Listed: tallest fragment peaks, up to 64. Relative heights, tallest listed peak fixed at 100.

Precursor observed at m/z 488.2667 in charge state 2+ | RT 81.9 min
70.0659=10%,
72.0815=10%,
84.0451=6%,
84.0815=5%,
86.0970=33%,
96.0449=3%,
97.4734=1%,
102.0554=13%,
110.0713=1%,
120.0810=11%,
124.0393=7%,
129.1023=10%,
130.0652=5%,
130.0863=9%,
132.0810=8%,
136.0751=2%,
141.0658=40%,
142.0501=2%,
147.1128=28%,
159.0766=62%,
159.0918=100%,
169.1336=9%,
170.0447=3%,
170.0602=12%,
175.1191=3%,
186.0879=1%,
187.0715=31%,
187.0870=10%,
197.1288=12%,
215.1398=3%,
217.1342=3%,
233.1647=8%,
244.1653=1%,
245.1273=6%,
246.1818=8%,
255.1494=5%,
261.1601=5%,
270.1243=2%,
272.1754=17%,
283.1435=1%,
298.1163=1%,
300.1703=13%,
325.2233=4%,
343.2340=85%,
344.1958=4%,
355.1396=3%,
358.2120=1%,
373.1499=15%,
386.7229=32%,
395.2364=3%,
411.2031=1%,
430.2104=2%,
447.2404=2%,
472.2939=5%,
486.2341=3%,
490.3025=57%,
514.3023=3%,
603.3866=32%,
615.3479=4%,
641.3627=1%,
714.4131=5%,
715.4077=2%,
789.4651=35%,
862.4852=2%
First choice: GEWLFPVK
Certainty: 0.99
Modified residues: none
Formula: C49H70N10O11
Calculated monoisotopic mass: 974.5226 Da
Precursor mass error: -3.8 ppm
Share of listed intensity explained: 84%
Bonds covered: 6 of 7
Observed mass: 974.519 Da
Fragment annotation: 147.1128 [y1+], 246.1818 [y2+], 343.2340 [y3+], 490.3025 [y4+], 603.3866 [y5+], 789.4651 [y6+], 395.2364 [y6++], 187.0715 [b2+], 373.1499 [b3+], 486.2341 [b4+], 129.1023 [y1-H2O+], 130.0863 [y1-NH3+], 325.2233 [y3-H2O+], 472.2939 [y4-H2O+], 386.7229 [y6-NH3++], 355.1396 [b3-H2O+], 159.0766 [a2+], 169.1336 [internal PV-CO], 197.1288 [internal PV], 217.1342 [internal FP-CO], 233.1647 [internal LF-CO], 245.1273 [internal FP], 261.1601 [internal LF], 272.1754 [internal WL-CO], 300.1703 [internal WL], 344.1958 [internal FPV], 358.2120 [internal LFP], 447.2404 [internal WLF], 70.0659 [imm(P)], 72.0815 [imm(V)], 84.0451 [imm(E-H2O)], 84.0815 [imm(K-NH3)], 86.0970 [imm(L/I)], 102.0554 [imm(E)], 120.0810 [imm(F)], 159.0918 [imm(W)]

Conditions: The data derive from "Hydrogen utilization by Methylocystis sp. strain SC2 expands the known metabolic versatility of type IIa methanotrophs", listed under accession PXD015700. The origin of the sample is Methylocystis hydrogenophila. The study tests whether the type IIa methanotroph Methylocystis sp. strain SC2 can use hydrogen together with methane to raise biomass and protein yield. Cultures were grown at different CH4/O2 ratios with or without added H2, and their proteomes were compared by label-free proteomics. Experimental condition: strain: SC2; material: cells. Proteolysis: trypsin. Data were collected on Q Exactive.